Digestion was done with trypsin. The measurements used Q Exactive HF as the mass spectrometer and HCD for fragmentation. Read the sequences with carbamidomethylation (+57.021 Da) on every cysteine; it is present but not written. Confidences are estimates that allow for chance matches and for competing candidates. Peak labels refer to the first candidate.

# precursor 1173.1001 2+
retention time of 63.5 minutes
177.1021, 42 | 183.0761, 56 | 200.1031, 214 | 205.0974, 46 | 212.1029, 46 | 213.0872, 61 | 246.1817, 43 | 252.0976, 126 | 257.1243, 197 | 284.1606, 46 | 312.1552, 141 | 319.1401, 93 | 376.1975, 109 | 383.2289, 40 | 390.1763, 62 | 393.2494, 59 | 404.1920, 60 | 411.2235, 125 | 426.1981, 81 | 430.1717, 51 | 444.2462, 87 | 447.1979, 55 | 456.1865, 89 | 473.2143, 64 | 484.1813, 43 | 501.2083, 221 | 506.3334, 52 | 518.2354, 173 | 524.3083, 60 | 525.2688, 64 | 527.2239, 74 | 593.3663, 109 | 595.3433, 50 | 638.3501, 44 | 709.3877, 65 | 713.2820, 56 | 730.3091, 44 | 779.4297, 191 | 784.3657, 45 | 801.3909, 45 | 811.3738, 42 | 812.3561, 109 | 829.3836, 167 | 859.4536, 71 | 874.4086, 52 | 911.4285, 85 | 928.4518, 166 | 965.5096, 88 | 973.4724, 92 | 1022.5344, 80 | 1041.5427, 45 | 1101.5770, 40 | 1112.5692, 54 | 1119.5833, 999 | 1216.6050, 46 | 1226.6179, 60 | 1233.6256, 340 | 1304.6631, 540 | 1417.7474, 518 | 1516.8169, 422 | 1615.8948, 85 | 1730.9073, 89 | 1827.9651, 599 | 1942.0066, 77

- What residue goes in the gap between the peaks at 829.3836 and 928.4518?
  The match is valine (V): gap 99.0682, residue mass 99.0684.

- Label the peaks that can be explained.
  - 1119.5833: y10
- 1827.9651: y17
- 1304.6631: y12
- 1417.7474: y13
- 1516.8169: y14
- 1233.6256: y11
- 501.2083: b5-NH3
- 200.1031: b2
- 257.1243: b3
- 779.4297: y7
- 518.2354: b5
- 829.3836: b8
- 928.4518: b9
- 312.1552: int PDV
- 411.2235: int PDVV
- 376.1975: a4
- 593.3663: y5
- 812.3561: b8-NH3
- 319.1401: int GFN
- 1730.9073: y16
- 965.5096: y8
- 911.4285: b9-NH3
- 1615.8948: y15
- 426.1981: int NPDV
- 1022.5344: y9
- 1942.0066: y18
- 527.2239: int PGWGE
- 213.0872: int PD
- 524.3083: int PDVVI
- 404.1920: b4
- 1226.6179: b12
- 393.2494: y3
- 713.2820: b7-NH3
- 183.0761: b2-NH3
- 447.1979: int QGFN
- 1112.5692: b11
- 506.3334: y4
- 430.1717: int GWGE
- 595.3433: int PDVVIA
- 212.1029: int NP
- 1216.6050: y11-NH3
- 205.0974: int GF
- 1041.5427: b10
- 801.3909: a8
- 730.3091: b7
- 246.1817: y2
- 177.1021: int GF-CO
- 811.3738: b8-H2O
- 1101.5770: y10-H2O

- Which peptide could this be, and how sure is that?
  AQGFNPDVVIANPGWGESLFVK
Conf.: confident

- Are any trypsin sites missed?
  Count: 0.